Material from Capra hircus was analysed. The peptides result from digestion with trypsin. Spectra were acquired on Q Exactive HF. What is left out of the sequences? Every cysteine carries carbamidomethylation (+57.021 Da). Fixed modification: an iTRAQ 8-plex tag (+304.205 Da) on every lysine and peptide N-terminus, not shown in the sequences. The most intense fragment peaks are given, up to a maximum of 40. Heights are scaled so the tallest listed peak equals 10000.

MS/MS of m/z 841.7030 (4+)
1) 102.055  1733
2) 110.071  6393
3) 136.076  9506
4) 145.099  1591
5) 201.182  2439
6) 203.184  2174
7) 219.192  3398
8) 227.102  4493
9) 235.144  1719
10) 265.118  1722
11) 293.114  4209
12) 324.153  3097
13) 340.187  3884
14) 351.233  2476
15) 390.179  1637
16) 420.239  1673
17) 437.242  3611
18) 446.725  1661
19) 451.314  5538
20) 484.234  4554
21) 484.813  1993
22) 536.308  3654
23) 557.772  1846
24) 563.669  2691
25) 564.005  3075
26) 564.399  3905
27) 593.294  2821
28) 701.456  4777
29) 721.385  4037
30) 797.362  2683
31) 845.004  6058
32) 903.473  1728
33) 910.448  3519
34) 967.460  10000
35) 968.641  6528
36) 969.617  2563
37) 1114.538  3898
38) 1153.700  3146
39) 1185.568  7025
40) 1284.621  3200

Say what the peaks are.
mz,ion
102.06,immonium E
110.07,immonium H
136.08,immonium Y
227.10,int(PE)
265.12,int(YE-CO)
293.11,int(YE)
324.15,int(PPE)
340.19,int(PEL)
351.23,y3^2
420.24,b1
451.31,y1
484.81,y6^2
536.31,int(PPELV)
563.67,y13^3
564.01,y13^3 isotope
564.40,y2
701.46,y3
797.36,b4
845.00,y13^2
903.47,b6-CH4SO
910.45,b5
967.46,b6
1114.54,b7
1153.70,y8
1185.57,b8
1284.62,b9

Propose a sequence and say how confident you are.
DM(ox)ETIGFAVYEVPPELVGQPAVHLK
Estimated confidence: confident

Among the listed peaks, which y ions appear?
y1, y2, y3, y6, y8 and y13.

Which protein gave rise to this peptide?
Calpain-1 catalytic subunit (CAPN1, A0A452FNZ7), residues 452 to 476.